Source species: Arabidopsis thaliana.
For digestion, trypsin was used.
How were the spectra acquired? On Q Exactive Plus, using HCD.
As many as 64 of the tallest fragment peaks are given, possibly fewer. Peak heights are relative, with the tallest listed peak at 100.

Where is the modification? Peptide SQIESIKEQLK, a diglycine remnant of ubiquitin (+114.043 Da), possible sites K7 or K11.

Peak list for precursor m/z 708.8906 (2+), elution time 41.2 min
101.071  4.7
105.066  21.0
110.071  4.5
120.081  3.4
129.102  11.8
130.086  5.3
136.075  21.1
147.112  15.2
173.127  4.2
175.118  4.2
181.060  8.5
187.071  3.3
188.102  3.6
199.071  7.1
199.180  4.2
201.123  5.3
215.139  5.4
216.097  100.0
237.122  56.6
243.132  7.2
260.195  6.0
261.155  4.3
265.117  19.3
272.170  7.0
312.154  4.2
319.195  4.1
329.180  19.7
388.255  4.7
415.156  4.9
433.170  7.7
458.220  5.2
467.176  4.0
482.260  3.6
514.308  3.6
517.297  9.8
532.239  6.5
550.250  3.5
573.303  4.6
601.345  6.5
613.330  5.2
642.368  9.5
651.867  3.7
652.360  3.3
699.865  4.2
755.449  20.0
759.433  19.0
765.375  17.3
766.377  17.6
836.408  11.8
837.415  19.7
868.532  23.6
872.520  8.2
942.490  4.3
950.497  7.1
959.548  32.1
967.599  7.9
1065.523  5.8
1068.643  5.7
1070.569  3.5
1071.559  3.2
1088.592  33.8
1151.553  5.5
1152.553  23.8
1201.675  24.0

ion(s): y1 at 147.112, y2 at 260.195 and y4 at 517.297 | fits: K7 | does not fit: K11. Result: site K7, SQIESIK[GG]EQLK.

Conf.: almost certain, 99%
Ion assignments:
m/z 147.112: y1
m/z 260.195: y2
m/z 388.255: y3
m/z 517.297: y4
m/z 759.433: y5
m/z 872.520: y6
m/z 959.548: y7
m/z 1088.592: y8
m/z 1201.675: y9
m/z 601.345: y9(2+)
m/z 216.097: b2
m/z 329.180: b3
m/z 458.220: b4
m/z 129.102: y1-18
m/z 130.086: y1-17
m/z 1071.559: y8-17
m/z 199.071: b2-17
m/z 312.154: b3-17
m/z 188.102: a2
m/z 173.127: int. SI-28
m/z 201.123: int. SI
m/z 215.139: int. IE-28
m/z 243.132: int. IE
m/z 613.330: int. IK[GG]EQ
m/z 101.071: Q immonium
Likely also present: TYSDLAGPEYTAK (2+, m/z 708.34): b2 265.117, y3 319.195, b4 467.176, y4 482.260, y7 765.375, y8 836.408, y11 1151.553